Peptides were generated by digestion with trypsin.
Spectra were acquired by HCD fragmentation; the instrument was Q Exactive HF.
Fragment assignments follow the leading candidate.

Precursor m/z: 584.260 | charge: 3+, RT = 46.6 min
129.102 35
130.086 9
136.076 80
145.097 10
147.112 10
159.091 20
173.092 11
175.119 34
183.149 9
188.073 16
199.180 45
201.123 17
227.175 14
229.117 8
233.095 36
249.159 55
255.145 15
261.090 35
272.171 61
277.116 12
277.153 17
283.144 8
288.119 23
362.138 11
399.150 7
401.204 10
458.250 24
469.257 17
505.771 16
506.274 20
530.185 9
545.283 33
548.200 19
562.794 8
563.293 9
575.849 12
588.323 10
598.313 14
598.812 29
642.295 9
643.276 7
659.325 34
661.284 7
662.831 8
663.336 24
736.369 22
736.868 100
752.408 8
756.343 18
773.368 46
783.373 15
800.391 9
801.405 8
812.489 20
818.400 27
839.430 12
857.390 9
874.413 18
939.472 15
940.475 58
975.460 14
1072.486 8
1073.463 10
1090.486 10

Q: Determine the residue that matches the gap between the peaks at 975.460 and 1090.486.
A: Subtraction gives 115.026, which matches the residue mass of aspartate (D) (115.027).

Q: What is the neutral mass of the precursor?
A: 1749.758 Da. Working: subtract the proton mass 1.00728 from the m/z, then multiply by 3.

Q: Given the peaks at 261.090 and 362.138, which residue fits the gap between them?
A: With a residue mass of 101.048, threonine (T) matches the gap of 101.048.

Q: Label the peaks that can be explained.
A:
y(1) +R: 175.119
y(2) +P: 272.171
y(3) +W: 458.250
y(4) +S: 545.283
y(5) +N: 659.325
y(6) +N: 773.368
y(7) +T: 874.413
y(8) +T: 975.460
y(9) +D: 1090.486
b(2) +ME: 261.090
b(3) +T: 362.138
b(5) +AD: 548.200
b(6) +I: 661.284
y(2)-NH3: 255.145
y(5)-NH3: 642.295
y(6)-NH3: 756.343
y(7)-NH3: 857.390
y(9)-H2O: 1072.486
y(9)-NH3: 1073.463
b(5)-H2O: 530.185
b(6)-H2O: 643.276
a(2): 233.095
internal TAD: 288.119
internal TADI: 401.204
imm. W: 159.091

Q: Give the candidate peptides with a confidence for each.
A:
- METADIDTTNNSWPR (99%)

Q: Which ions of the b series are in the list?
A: b2, b3, b5 and b6.